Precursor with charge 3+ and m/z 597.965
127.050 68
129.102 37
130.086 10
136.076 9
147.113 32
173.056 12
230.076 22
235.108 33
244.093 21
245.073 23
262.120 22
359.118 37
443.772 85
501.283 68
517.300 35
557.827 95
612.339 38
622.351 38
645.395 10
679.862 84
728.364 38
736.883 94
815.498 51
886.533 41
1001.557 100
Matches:
* GDFNDEIDAGLKAGIEK [50%]
* GDFNDEIDAGIKAGIEK [50%]
What each peak is for the first candidate:
147.11 y(1)
517.30 y(5)
645.40 y(6)
815.50 y(8)
886.53 y(9)
443.77 y(9)(2+)
1001.56 y(10)
501.28 y(10)(2+)
557.83 y(11)(2+)
622.35 y(12)(2+)
679.86 y(13)(2+)
736.88 y(14)(2+)
173.06 b(2)
129.10 y(1)-H2O
130.09 y(1)-NH3
728.36 y(14)-NH3(2+)
230.08 ND internal
244.09 DAG internal
262.12 FN internal
359.12 NDE internal

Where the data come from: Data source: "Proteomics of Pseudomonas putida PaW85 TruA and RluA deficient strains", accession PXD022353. Sample: Pseudomonas putida KT2440. Proteins were subjected to digestion with trypsin. The mass spectrometer was LTQ Orbitrap XL.